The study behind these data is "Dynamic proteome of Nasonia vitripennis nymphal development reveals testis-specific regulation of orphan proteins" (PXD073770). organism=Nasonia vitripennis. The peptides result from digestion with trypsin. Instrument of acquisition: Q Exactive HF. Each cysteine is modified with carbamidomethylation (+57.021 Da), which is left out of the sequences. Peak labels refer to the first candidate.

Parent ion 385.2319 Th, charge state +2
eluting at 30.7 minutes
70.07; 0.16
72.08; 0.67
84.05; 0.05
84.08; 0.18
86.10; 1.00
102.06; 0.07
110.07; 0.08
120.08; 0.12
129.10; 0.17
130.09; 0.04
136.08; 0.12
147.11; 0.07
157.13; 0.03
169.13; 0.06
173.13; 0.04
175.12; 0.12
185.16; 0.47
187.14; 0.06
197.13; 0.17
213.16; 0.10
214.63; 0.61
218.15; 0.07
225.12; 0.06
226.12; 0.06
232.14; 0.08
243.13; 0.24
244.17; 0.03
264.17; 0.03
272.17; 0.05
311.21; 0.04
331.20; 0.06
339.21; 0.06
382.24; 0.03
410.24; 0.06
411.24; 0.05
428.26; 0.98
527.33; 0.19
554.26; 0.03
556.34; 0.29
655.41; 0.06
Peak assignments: 70.07 imm(P) | 72.08 imm(V) | 84.05 imm(E-H2O) | 86.10 imm(L/I) | 102.06 a1 | 169.13 internal VP-CO | 175.12 y1 | 185.16 internal IV-CO | 197.13 internal VP | 213.16 internal IV | 214.63 y4++ | 225.12 b2-H2O | 232.14 y2 | 243.13 b2 | 264.17 y5++ | 411.24 y4-NH3 | 428.26 y4 | 527.33 y5
Likeliest peptide: EIVPVGR
Certainty: secure
Other contenders: none in contention
Modified residues: none | Molecular formula: C34H60N10O10 | Theoretical neutral mass: 768.4494 Da | Error: -0.2 ppm | Share of listed intensity explained: 75% | Backbone bonds with an ion: 4 of 6 | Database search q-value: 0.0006 | Protein: Peptidase M14 domain-containing protein (A0A7M7G0U2) | Residues: 400-406 | Protein's organism: Nasonia vitripennis | Precursor neutral mass: 768.449 Da | Order not shown by the fragments: E1-I2, P4-V5